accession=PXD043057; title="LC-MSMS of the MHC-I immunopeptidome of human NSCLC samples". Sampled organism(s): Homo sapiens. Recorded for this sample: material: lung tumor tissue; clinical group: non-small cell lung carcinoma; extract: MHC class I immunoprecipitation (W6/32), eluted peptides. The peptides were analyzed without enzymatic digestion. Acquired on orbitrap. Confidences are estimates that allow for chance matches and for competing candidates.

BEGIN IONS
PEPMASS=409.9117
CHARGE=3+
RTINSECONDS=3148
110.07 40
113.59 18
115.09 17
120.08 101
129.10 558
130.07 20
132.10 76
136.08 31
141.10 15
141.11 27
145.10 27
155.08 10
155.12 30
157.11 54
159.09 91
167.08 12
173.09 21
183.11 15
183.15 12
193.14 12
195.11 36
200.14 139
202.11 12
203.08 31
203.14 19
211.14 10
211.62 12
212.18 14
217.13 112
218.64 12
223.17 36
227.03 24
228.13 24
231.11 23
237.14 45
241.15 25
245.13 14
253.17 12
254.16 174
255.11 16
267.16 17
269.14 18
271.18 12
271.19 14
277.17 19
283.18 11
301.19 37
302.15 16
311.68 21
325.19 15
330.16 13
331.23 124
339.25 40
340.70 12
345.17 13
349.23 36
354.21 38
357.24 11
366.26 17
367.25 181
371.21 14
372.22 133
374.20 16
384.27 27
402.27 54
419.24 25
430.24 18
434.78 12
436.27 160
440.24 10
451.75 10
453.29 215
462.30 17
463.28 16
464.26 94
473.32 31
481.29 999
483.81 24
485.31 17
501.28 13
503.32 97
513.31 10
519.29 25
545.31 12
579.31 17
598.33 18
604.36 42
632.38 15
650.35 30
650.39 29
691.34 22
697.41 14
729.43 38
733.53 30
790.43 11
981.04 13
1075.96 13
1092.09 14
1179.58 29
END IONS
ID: RPLNPFTAKAL
Match probability: 99%
Modifications: none | Calculated mass: 1226.7135 Da | Bond coverage: 9 of 10 | Protein match: Nitric oxide synthase-interacting protein (NOSIP, Q9Y314) | Protein's organism: Homo sapiens | Observed mass: 1226.713 Da | Residues the ladder does not order: R1-P2
Assignments:
mz,ion
120.08,imm. F
132.10,y1
145.10,internal TA-CO
155.08,internal TA-H2O
173.09,internal TA
183.15,internal PL-CO
200.14,internal AK
203.14,y2
211.14,internal PL
217.13,internal PF-CO
228.13,internal LN
237.14,b2-NH3
241.15,b4++
245.13,internal PF
254.16,b2
271.18,internal AKA
283.18,internal TAK-H2O
301.19,internal TAK
325.19,internal PLN
331.23,y3
339.25,a3
349.23,b3-H2O
367.25,b3
372.22,internal TAKA
402.27,y4
453.29,a4
463.28,b4-H2O
464.26,b4-NH3
481.29,b4
485.31,y5-H2O
503.32,y5
545.31,internal PFTAK
632.38,y6-H2O
650.39,y6
729.43,y7-H2O